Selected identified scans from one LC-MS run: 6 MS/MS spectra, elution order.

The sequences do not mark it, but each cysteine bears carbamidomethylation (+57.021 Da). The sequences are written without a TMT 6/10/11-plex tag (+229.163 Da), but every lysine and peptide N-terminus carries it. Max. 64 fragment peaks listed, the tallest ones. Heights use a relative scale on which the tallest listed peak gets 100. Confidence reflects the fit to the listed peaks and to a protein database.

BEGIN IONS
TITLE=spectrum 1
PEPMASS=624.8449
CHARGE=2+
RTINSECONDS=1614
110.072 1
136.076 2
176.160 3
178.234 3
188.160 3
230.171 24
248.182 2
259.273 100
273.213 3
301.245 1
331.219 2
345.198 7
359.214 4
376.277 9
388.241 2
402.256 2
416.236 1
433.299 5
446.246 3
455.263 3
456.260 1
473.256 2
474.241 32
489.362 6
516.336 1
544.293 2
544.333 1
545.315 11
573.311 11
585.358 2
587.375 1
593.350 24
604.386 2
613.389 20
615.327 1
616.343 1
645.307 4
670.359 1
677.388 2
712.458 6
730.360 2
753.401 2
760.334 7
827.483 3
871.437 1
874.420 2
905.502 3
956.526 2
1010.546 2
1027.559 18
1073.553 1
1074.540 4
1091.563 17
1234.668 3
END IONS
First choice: DANDDLK (very likely)
Fragment ions:
| m/z | ion |
|---|---|
| 230.171 | whole tag |
| 345.198 | b1+ |
| 376.277 | y1+ |
| 388.241 | a2+ |
| 416.236 | b2+ |
| 489.362 | y2+ |
| 604.386 | y3+ |
| 645.307 | b4+ |
| 760.334 | b5+ |

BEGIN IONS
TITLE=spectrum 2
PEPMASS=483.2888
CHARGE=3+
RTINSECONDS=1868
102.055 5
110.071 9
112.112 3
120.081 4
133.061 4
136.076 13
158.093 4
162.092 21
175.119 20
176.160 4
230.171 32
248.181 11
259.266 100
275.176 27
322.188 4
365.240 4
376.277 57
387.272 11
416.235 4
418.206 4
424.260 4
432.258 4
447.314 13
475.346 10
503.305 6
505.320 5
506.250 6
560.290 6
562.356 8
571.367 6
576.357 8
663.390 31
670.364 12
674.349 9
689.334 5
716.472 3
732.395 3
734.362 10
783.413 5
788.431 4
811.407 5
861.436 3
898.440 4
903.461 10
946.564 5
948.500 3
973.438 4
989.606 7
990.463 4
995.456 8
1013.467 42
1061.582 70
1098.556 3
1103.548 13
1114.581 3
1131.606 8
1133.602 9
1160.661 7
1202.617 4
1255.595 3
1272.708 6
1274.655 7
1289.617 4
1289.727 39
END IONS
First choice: KETEDVLR (near certain)
Fragment ions:
| m/z | ion |
|---|---|
| 102.055 | Imm-E |
| 158.093 | y1-NH3+ |
| 175.119 | y1+ |
| 230.171 | whole tag |
| 387.272 | y3+ |
| 716.472 | b2+ |
| 732.395 | y6+ |
| 861.436 | y7+ |
| 946.564 | b4+ |
| 1061.582 | b5+ |
| 1160.661 | b6+ |

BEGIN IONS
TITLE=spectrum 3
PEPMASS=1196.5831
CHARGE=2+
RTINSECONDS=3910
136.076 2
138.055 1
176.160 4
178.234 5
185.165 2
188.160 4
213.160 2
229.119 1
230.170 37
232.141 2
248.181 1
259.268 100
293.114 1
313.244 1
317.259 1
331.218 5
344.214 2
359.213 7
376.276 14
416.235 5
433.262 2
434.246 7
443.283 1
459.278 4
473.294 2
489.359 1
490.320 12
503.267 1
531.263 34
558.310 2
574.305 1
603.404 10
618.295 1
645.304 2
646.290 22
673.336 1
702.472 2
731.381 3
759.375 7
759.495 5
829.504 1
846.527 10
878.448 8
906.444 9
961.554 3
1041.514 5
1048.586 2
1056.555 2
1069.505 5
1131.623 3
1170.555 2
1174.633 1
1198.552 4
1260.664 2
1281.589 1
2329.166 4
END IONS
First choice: EGNDLFYEM(ox)SDSGVINK (very likely); or EGDNLFYEM(ox)SDSGVINK (long shot)
These differ by one swap of neighbours.
Fragment ions (top candidate):
| m/z | ion |
|---|---|
| 136.076 | Imm-Y |
| 230.170 | whole tag |
| 331.218 | a1+ |
| 359.213 | b1+ |
| 376.276 | y1+ |
| 416.235 | b2+ |
| 473.294 | y2-NH3+ |
| 490.320 | y2+ |
| 603.404 | y3+ |
| 645.304 | b4+ |
| 702.472 | y4+ |
| 759.495 | y5+ |
| 829.504 | y6-NH3+ |
| 846.527 | y6+ |
| 961.554 | y7+ |
| 1048.586 | y8+ |
| 1131.623 | y9-CH4SO+ |
| 1260.664 | y10-CH4SO+ |

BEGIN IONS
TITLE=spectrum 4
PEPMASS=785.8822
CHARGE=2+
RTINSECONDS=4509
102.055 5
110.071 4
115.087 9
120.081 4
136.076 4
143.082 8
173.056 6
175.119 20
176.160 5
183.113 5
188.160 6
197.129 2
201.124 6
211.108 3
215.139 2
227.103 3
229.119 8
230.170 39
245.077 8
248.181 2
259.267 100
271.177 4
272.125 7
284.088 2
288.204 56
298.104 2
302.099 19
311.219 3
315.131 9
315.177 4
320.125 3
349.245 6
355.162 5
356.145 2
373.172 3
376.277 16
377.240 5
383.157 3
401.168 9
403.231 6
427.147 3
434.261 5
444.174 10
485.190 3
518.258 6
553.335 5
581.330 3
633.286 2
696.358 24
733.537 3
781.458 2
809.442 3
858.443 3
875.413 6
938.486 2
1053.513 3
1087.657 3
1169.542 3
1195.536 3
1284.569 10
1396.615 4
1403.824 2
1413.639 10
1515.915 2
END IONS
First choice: FGFDIEDDDIR (near certain)
Fragment ions:
| m/z | ion |
|---|---|
| 102.055 | Imm-E |
| 120.081 | Imm-F |
| 175.119 | y1+ |
| 230.170 | whole tag |
| 271.177 | y2-NH3+ |
| 288.204 | y2+ |
| 320.125 | internal GFD |
| 349.245 | a1+ |
| 377.240 | b1+ |
| 403.231 | y3+ |
| 434.261 | b2+ |
| 518.258 | y4+ |
| 553.335 | a3+ |
| 581.330 | b3+ |
| 633.286 | y5+ |
| 696.358 | b4+ |
| 809.442 | b5+ |
| 875.413 | y7+ |
| 938.486 | b6+ |
| 1053.513 | b7+ |

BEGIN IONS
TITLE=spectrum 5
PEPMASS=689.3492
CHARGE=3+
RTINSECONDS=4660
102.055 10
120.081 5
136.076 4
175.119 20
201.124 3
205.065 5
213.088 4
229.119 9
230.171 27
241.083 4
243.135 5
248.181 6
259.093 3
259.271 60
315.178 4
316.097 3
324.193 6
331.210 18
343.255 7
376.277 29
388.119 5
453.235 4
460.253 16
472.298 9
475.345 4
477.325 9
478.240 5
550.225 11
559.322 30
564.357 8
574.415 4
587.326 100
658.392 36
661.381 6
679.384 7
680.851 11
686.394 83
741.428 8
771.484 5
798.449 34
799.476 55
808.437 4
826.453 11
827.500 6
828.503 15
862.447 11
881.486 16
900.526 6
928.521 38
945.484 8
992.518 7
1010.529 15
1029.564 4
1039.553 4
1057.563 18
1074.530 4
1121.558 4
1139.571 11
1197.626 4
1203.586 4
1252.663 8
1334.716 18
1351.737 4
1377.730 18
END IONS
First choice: LEDVLEEM(ox)GM(ox)VVEGVR (near certain)
Fragment ions:
| m/z | ion |
|---|---|
| 102.055 | Imm-E |
| 175.119 | y1+ |
| 201.124 | internal VE-CO |
| 205.065 | internal M(ox)G |
| 229.119 | internal VE |
| 230.171 | whole tag |
| 241.083 | internal EE-H2O |
| 243.135 | internal LE |
| 259.093 | internal EE |
| 331.210 | y3+ |
| 343.255 | b1+ |
| 460.253 | y4+ |
| 472.298 | b2+ |
| 559.322 | y5+ |
| 587.326 | b3+ |
| 658.392 | y6+ |
| 686.394 | b4+ |
| 741.428 | y7-CH4SO+ |
| 771.484 | a5+ |
| 798.449 | y8-CH4SO+ |
| 799.476 | b5+ |
| 862.447 | y8+ |
| 900.526 | a6+ |
| 928.521 | b6+ |
| 945.484 | y9-CH4SO+ |
| 1029.564 | a7+ |
| 1039.553 | b7-H2O+ |
| 1057.563 | b7+ |
| 1074.530 | y10-CH4SO+ |
| 1197.626 | b9-CH4SO+ |

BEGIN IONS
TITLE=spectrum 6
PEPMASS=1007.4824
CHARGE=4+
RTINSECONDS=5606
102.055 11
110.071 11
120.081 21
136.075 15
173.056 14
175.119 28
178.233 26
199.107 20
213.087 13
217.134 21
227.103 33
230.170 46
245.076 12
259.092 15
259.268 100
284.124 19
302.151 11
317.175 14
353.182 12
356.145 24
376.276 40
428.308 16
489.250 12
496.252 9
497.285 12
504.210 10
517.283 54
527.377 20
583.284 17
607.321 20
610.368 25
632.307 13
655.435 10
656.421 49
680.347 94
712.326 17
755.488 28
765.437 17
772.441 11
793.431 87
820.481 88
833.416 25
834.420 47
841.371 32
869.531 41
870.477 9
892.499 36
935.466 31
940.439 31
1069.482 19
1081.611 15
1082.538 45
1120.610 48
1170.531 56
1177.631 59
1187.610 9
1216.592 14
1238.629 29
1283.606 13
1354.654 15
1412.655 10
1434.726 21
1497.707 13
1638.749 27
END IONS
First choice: TADYIVDLGPEGGAGGGTIVASGTPEEITEVEESYTGR (very likely)
Fragment ions:
| m/z | ion |
|---|---|
| 102.055 | Imm-E |
| 136.075 | Imm-Y |
| 175.119 | y1+ |
| 230.170 | whole tag |
| 284.124 | internal GPE |
| 356.145 | internal PEE |
| 496.252 | y4+ |
| 517.283 | b3+ |
| 583.284 | y5+ |
| 680.347 | b4+ |
| 712.326 | y6+ |
| 765.437 | a5+ |
| 793.431 | b5+ |
| 841.371 | y7+ |
| 892.499 | b6+ |
| 940.439 | y8+ |
| 1069.482 | y9+ |
| 1120.610 | b8+ |
| 1170.531 | y10+ |
| 1177.631 | b9+ |
| 1283.606 | y11+ |
| 1412.655 | y12+ |
| 1638.749 | y14+ |

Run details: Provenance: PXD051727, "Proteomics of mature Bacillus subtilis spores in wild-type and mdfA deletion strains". The sample was prepared from Bacillus subtilis PY79. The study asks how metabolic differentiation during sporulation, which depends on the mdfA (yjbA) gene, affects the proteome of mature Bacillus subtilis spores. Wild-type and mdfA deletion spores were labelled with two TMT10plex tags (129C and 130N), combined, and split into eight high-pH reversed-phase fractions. Conditions of this sample: strain: PY79; material: mature spores; extract: high pH reversed-phase peptide fraction; fraction: 1. enzyme=trypsin. Data acquired on Orbitrap Fusion.